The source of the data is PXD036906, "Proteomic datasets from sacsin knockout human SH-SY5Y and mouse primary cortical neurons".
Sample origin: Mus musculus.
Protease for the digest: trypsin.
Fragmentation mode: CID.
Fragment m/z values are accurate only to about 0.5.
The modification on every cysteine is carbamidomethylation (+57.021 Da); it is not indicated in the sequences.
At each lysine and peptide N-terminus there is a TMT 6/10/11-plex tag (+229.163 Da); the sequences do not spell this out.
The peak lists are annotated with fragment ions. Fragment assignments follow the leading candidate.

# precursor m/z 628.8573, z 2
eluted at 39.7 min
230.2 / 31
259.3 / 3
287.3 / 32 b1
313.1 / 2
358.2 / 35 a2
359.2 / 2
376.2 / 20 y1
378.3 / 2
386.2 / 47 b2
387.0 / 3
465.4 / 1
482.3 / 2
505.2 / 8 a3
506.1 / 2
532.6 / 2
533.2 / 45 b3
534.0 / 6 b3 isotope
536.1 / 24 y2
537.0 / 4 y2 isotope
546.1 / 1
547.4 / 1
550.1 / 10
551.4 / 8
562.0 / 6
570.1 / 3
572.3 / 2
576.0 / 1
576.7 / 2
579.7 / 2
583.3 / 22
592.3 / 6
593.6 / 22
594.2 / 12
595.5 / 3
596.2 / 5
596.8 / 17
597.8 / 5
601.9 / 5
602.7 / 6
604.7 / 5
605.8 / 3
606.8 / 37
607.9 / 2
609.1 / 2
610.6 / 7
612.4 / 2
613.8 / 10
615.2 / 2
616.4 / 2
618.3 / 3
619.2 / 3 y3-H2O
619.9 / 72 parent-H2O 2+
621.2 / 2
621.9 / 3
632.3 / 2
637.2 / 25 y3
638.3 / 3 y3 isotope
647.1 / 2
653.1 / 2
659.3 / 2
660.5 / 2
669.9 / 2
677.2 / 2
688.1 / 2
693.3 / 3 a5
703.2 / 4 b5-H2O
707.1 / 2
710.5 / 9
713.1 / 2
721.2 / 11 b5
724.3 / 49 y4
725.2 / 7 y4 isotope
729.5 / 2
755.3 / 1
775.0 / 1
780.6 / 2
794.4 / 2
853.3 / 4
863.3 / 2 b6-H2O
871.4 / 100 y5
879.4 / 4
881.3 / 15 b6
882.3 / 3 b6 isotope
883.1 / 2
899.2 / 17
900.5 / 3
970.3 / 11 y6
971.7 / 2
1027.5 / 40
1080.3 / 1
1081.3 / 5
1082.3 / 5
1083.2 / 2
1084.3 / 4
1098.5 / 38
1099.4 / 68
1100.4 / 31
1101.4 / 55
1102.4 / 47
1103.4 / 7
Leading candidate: GVFSTCK
How sure: confident
Mods: only the fixed ones
Formula: C50[13C]8H95N11[15N]2O15S
Precursor error: +0.0 ppm
Organism: Mus musculus
Precursor neutral mass: 1255.700 Da